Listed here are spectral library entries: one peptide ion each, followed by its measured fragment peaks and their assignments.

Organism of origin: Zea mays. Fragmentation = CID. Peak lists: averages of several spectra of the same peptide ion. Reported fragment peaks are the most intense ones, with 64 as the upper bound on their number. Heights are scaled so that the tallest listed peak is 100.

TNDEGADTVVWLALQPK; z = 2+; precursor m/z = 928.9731
244.162 : 41 "y2"
331.116 : 21 "b3"
372.217 : 18 "y3"
460.162 : 62 "b4"
485.298 : 42 "y4"
499.169 : 24 "b5-H2O"
529.326 : 70
552.210 : 15
553.185 : 17
556.338 : 87 "y5"
571.192 : 31 "b6-NH3"
576.214 : 11
588.214 : 27 "b6"
628.256 : 28
669.425 : 56 "y6"
676.393 : 32
703.240 : 32 "b7"
704.252 : 37
754.365 : 38
754.864 : 38
756.372 : 18
786.271 : 23 "b8-H2O"
789.469 : 30
804.295 : 21 "b8"
805.288 : 20 "b8 13C"
821.957 : 5
823.426 : 27
844.330 : 9
855.498 : 100 "y7"
868.327 : 34
875.385 : 31
884.427 : 17
885.345 : 41 "b9-H2O"
903.344 : 34 "b9"
911.944 : 18
918.518 : 38
919.957 : 29 "p-H2O++"
920.455 : 38 "p-NH3++"
920.953 : 65 "p-NH3++ 13C"
922.452 : 19
930.951 : 96
931.411 : 23
931.466 : 43
954.561 : 87 "y8"
985.401 : 22 "b10-NH3"
1002.420 : 46 "b10"
1017.573 : 26
1053.640 : 27 "y9"
1054.637 : 28 "y9 13C"
1069.492 : 21
1104.612 : 29
1154.673 : 22 "y10"
1188.506 : 14 "b11"
1233.638 : 15
1269.718 : 43 "y11"
1301.593 : 16 "b12"
1348.679 : 33
1534.786 : 16
Estimated probability: 99%

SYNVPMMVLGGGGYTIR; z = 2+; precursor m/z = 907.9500
365.139 : 99 "b3"
436.210 : 31 "a4"
464.205 : 100 "b4"
502.223 : 6
561.256 : 12 "b5"
573.280 : 4
676.335 : 81 "y13++"
692.300 : 7 "b6"
723.370 : 16 "y7"
724.366 : 22
726.368 : 10
780.388 : 82 "y8"
800.852 : 17
801.354 : 19
823.340 : 25 "b7"
850.461 : 5
893.469 : 58 "y9"
899.920 : 11
909.936 : 21
922.409 : 15 "b8"
965.426 : 9
992.531 : 20 "y10"
1035.486 : 16 "b9"
1040.166 : 15
1103.539 : 9
1123.558 : 15 "y11"
1270.557 : 7
1351.671 : 64 "y13"
Estimated probability: 99%

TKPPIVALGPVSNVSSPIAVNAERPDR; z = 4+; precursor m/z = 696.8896
407.259 : 9 "internal PPIV"
537.331 : 4 "b5"
591.377 : 8 "internal PPIVAL"
619.327 : 33 "y11++"
627.304 : 11
636.400 : 9 "b6"
636.660 : 14 "y18+++"
637.864 : 6 "b13++"
662.843 : 26 "y12++"
706.358 : 100 "y13++"
707.435 : 20 "b7"
755.892 : 21 "y14++"
812.914 : 21 "y15++"
816.524 : 7
820.520 : 14 "b8"
844.521 : 8
847.917 : 9 "y16-NH3++"
852.458 : 12 "y25+++"
856.429 : 39 "y16++"
877.539 : 28 "b9"
905.964 : 8 "y17++"
940.454 : 9
954.487 : 11 "y18++"
982.996 : 10 "y19++"
1073.660 : 7 "b11"
Estimated probability: 99%

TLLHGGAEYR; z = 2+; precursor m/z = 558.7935
328.218 : 2 "b3"
338.178 : 6 "y2"
395.180 : 24 "y7++"
396.176 : 3
437.277 : 8
451.720 : 11 "y8++"
465.268 : 5
472.266 : 3
508.256 : 5 "y9++"
538.253 : 5 "y4"
595.274 : 14 "y5"
608.305 : 1
650.357 : 2 "b7"
652.295 : 100 "y6"
714.380 : 2
726.382 : 2
764.370 : 3
771.358 : 2
779.391 : 12 "b8"
789.352 : 62 "y7"
866.401 : 4
867.437 : 1
887.422 : 2
898.459 : 3
902.436 : 20 "y8"
978.548 : 3
Estimated probability: 99%